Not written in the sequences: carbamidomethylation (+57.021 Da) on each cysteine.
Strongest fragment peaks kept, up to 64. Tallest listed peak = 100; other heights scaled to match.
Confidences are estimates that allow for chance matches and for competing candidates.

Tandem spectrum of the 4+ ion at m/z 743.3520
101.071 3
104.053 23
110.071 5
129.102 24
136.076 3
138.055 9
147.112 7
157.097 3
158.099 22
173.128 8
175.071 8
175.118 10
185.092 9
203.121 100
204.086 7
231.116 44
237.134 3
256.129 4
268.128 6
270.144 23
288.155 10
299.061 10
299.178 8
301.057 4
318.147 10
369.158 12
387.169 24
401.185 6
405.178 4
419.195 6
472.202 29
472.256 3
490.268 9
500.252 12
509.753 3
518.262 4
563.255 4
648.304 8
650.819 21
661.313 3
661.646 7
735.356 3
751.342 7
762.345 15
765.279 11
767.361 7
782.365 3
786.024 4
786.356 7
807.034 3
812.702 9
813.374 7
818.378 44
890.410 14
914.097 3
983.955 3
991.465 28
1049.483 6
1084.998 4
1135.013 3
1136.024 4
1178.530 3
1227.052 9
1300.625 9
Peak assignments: y1 at 175.118, y6 at 648.304, y7 at 762.345, y8 at 890.410, y9^2 at 509.753, y12 at 1300.625, y12^2 at 650.819, y18^2 at 991.465, y18^3 at 661.313, y21^2 at 1135.013, y22^2 at 1178.530, y22^3 at 786.024, y23^2 at 1227.052, y23^3 at 818.378, y26^3 at 914.097, b2 at 231.116, b3 at 318.147, b4 at 405.178, b5 at 518.262, b4-H2O at 387.169, b5-H2O at 500.252, a2 at 203.121, a5 at 490.268, int(PS-CO) at 157.097, int(SS) at 175.071, int(PS) at 185.092, int(SSL-H2O) at 270.144, int(SSL) at 288.155, int(TMPA) at 401.185, int(PSTAD) at 472.202, imm Q at 101.071, imm M at 104.053, imm H at 110.071, y18^3 13C at 661.646, y22^3 13C at 786.356
Best match: MVSSLPSTADPSHQTMPANKQNGSSNQR (confidence 90%)
Modifications: none; Precursor mass error: +2.3 ppm; Bond coverage: 13 of 27; From protein: SPATS2-like protein (SPATS2L, Q9NUQ6); Observed mass: 2969.379 Da; Order not shown by the fragments: M1-V2, T8-D10, P11-M16, P17-N19, G23-Q27

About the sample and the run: Material from Homo sapiens was analysed. The enzyme used for digestion was trypsin. Spectra were acquired by HCD fragmentation.